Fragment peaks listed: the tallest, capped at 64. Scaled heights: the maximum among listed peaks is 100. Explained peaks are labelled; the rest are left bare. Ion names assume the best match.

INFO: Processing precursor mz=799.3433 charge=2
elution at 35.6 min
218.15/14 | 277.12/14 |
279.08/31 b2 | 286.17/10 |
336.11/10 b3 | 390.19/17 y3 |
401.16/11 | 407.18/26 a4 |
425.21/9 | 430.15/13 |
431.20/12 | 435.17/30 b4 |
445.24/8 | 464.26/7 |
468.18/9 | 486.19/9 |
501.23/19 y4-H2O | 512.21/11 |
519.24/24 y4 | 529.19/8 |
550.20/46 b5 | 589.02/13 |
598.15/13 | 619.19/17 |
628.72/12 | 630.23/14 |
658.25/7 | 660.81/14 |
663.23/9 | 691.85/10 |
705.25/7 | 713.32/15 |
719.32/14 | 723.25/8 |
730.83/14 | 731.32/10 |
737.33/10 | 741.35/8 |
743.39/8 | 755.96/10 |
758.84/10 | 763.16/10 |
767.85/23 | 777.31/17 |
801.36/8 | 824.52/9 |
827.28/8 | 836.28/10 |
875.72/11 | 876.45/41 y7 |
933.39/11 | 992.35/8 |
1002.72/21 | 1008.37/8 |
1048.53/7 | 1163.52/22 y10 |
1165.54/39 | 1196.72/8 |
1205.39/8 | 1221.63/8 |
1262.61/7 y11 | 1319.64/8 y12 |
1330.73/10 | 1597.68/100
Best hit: M[Oxidation]MGVDGDPLFENEK, 0.70 or MM[Oxidation]GVDGDPLFENEK, 0.30
Localization is not certain.
Taxon: Caulobacter vibrioides

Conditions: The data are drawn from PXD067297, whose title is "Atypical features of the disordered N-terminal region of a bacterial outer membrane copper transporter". The analysed material came from Caulobacter vibrioides NA1000. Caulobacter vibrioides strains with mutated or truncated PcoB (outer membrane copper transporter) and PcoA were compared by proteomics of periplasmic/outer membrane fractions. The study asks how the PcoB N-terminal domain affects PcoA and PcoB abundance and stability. Conditions of this sample: strain: NA1000; medium: PYE. The peptides result from digestion with trypsin. Acquired on timsTOF Pro.